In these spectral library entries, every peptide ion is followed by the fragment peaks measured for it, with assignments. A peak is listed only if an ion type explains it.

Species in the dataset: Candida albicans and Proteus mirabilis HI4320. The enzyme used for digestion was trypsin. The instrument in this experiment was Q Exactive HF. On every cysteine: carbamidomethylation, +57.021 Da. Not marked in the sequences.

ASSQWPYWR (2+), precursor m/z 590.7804
131.081 111 a2
136.076 202 Imm-Y
141.065 70 b2-H2O
158.092 62 y1-NH3
159.077 167 b2
159.092 224 Imm-W
175.120 476 y1
198.089 60 internal SQ-H2O
216.098 209 internal SQ
228.097 73 b3-H2O
344.173 115 y2-NH3
361.199 91 y2
447.206 93 internal WPY
524.260 83 y3
604.286 114 y4-NH3
621.315 999 y4
807.394 315 y5
Assignment confidence: very strong